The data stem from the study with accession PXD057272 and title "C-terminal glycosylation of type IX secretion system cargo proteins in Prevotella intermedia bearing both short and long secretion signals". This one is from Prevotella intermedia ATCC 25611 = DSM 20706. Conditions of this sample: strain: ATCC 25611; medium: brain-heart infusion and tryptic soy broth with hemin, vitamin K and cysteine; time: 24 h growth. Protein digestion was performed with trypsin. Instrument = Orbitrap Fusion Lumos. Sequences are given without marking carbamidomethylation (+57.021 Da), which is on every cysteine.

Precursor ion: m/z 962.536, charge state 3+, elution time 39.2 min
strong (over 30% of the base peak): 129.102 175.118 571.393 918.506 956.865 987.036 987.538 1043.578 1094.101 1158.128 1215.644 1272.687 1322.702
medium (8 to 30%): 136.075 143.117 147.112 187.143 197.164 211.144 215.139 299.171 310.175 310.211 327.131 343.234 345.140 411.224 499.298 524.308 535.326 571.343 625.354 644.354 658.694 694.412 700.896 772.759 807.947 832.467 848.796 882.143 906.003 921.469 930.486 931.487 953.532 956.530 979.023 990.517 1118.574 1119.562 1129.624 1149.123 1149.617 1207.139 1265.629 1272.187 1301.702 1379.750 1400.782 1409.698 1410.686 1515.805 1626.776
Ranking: {"KLTLDGATIHATSAHGLENRIDGLIIR": "secure"}
Theoretical neutral mass: 2884.5883 Da; Share of listed intensity explained: 49%; Cleavages seen: 13 of 26; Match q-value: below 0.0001; Precursor neutral mass: 2884.586 Da
Peak assignments: 175.12 -> y1, 187.14 -> int. LT-CO, 215.14 -> int. LT, 343.23 -> b3, 345.14 -> int. DGAT, 535.33 -> y9++, 571.34 -> b5, 571.39 -> y5, 832.47 -> y15++, 882.14 -> y25+++, 918.51 -> y17++, 956.53 -> precursor-H2O+++, 956.87 -> precursor-NH3+++, 987.04 -> y18++, 987.54 -> y18++ 13C, 1043.58 -> y19++, 1094.10 -> y20++, 1129.62 -> y21++, 1207.14 -> y23-NH3++, 1215.64 -> y23++, 1272.19 -> y24++, 1322.70 -> y25++
Likely co-fragmented peptide: LPVVDKDNHLVGLITYK/2 at m/z 962.55, with 147.11 -> y1, 211.14 -> b2, 310.18 -> y2, 310.21 -> b3, 411.22 -> y3, 524.31 -> b5, 694.41 -> y6, 1272.69 -> y11, 1400.78 -> b13, 1515.81 -> y13